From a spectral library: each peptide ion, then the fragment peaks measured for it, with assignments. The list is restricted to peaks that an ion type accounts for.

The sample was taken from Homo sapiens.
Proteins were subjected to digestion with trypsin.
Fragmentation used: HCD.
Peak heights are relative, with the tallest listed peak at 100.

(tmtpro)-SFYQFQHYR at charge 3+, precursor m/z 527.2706
110.071 20 H immonium
120.081 50 F immonium
136.075 100 Y immonium
158.092 2 y1-NH3
175.119 19 y1
238.124 4 y3^2
273.134 3 internal-HY-CO
292.129 2 internal-YQ
293.638 2 y4-NH3^2
301.129 5 internal-HY
305.215 3 tag ion
321.156 4 y2-NH3
338.182 14 y2
364.252 3 a1
392.247 33 b1
413.193 4 internal-FQH
458.214 7 y3-NH3
475.240 19 y3
511.320 16 a2
521.304 9 b2-H2O
539.315 55 b2
585.287 3 y4-H2O
586.272 8 y4-NH3
603.298 18 y4
674.384 11 a3
702.378 22 b3
733.341 3 y5-NH3
750.366 29 y5
830.437 10 b4
861.398 14 y6-NH3
878.425 11 y6
1041.488 4 y7
1188.553 2 y8
Certainty: near certain

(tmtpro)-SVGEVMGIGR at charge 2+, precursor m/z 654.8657
112.087 29 R-NH3 immonium
158.092 38 y1-NH3
175.118 86 y1
215.113 40 y2-NH3
232.140 29 y2
286.139 20 internal-VGE
288.137 9 internal-VMG
305.215 15 tag ion
328.196 7 y3-NH3
345.223 10 y3
385.219 14 y4-NH3
392.247 48 b1
402.245 36 y4
463.320 8 a2
491.315 19 b2
516.254 14 y5-NH3
533.286 24 y5
548.337 14 b3
632.352 94 y6
645.859 8 precursor-H2O^2
646.363 8 precursor-H2O^2+i
649.385 17 a4
677.378 100 b4
748.451 10 a5
761.396 9 y7
776.447 82 b5
818.417 41 y8
907.485 29 b6
917.484 40 y9
964.508 70 b7
Certainty: near certain

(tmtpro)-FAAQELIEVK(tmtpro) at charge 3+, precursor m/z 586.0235
120.081 2 F immonium
199.180 7 internal-LI-CO
200.102 7 internal-AQ
215.139 9 internal-EL-CO
227.175 4 internal-LI
240.098 3 internal-QE-H2O
243.133 10 internal-EL
258.108 12 internal-QE
305.216 8 tag ion
329.145 3 internal-AQE
424.290 3 a1
451.322 66 y1
452.285 18 b1
523.322 56 b2
550.390 44 y2
566.364 3 a3
594.359 67 b3
661.422 12 y3-H2O
679.433 47 y3
694.423 5 a4
722.417 50 b4
792.516 17 y4
823.464 10 a5
834.434 3 b5-NH3
851.459 100 b5
936.549 4 a6
964.543 24 b6
Certainty: near certain